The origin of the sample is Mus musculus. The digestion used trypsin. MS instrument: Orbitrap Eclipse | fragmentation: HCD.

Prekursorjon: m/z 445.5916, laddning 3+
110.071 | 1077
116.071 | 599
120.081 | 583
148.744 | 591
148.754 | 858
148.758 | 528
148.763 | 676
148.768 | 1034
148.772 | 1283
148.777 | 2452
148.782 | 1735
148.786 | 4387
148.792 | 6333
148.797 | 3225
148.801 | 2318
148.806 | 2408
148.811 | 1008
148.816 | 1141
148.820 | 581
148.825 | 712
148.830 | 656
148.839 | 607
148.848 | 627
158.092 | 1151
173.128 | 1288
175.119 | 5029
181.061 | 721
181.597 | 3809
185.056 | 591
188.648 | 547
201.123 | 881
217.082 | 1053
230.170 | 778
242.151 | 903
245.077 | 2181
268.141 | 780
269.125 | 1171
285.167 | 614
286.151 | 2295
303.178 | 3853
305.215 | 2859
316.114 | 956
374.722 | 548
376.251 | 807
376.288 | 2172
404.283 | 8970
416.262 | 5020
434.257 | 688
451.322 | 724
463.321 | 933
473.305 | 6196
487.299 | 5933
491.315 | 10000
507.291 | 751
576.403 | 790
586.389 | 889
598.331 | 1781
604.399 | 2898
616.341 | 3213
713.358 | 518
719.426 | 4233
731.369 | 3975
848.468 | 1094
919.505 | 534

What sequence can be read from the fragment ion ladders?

The precursor m/z of 445.5916 at charge 3+ translates to a neutral mass of 1333.753 Da.

Stepping through the y ions from the C-terminus, beginning from water plus a proton (19.018):
y1 175.119: +156.101 = R
y2 303.178: +128.059 = Q
y3 416.262: +113.084 = L/I
y4 487.299: +71.037 = A
y5 616.341: +129.042 = E
y6 731.369: +115.028 = D
Remaining mass between the last y ion and MH+: 603.39 = an open gap

b-ion series, N-terminus onward, starting at 1.007 (a proton):
b1 404.283: +403.276 = V with the terminal +304.21
b2 491.315: +87.032 = S
b3 604.399: +113.084 = L/I
b4 719.426: +115.027 = D
b5 848.468: +129.042 = E
b6 919.505: +71.037 = A
Subtract the last b ion from the whole peptide (MH+, less water): 397.24 = an open gap

Matched to [TMTpro]-VSLDEALQR, 1333.753 Da calc. Note that the steps do not separate L from I.

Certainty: near certain, 99%
Labelled peaks:
  175.12 y1
  303.18 y2
  416.26 y3
  487.30 y4
  616.34 y5
  731.37 y6
  404.28 b1
  491.32 b2
  604.40 b3
  719.43 b4
  848.47 b5
  919.51 b6
  158.09 y1-NH3
  285.17 y2-H2O
  286.15 y2-NH3
  598.33 y5-H2O
  713.36 y6-H2O
  473.31 b2-H2O
  586.39 b3-H2O
  376.29 a1
  463.32 a2
  576.40 a3
  173.13 internal-SL-CO
  201.12 internal-SL
  217.08 internal-DE-CO
  242.15 internal-LQ
  245.08 internal-DE
  316.11 internal-DEA
  305.22 tag ion